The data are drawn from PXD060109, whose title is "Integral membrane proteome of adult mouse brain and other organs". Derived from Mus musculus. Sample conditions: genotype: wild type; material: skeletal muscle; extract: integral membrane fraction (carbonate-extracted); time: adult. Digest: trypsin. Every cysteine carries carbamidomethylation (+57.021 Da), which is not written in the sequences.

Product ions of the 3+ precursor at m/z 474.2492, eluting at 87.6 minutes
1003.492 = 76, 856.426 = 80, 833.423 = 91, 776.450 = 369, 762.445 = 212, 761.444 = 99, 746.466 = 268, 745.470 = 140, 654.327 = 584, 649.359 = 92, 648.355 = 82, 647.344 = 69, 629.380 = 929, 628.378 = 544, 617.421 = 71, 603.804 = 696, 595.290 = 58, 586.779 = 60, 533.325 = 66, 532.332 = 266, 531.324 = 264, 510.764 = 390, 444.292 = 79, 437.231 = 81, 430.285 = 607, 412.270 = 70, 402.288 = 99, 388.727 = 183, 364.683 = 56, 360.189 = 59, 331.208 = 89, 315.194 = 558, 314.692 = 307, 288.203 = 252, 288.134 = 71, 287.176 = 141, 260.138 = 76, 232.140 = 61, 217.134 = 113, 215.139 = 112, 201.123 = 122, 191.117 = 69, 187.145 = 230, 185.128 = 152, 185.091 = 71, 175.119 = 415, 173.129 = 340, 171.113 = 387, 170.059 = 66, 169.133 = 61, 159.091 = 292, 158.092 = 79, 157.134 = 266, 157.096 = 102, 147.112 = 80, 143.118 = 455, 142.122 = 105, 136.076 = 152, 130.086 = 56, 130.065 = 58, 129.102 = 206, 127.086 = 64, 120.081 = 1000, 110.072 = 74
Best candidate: ITWFANDRELR
Probability: 0.99
Other possibilities: none found
Mods: none
Elemental formula: C64H97N19O18
Calculated monoisotopic mass: 1419.7259 Da
Explained intensity: 33%
Backbone bonds with an ion: 7 of 10
From protein: Titin (Ttn, A2ASS6)
Residues: 5219-5229
Species: Mus musculus
Precursor neutral mass: 1419.726 Da
Residues the ladder does not order: A5-D7, R8-E9
Interpreted peaks:
  120.081 immonium F
  158.092 y1-NH3
  159.091 immonium W
  175.119 y1
  187.145 a2
  215.139 b2
  287.176 y4 2+
  288.203 y2
  437.231 y7 2+
  510.764 y8 2+
  595.290 y9-NH3 2+
  603.804 y9 2+
  654.327 y10 2+
  856.426 y7-NH3
  1003.492 y8-NH3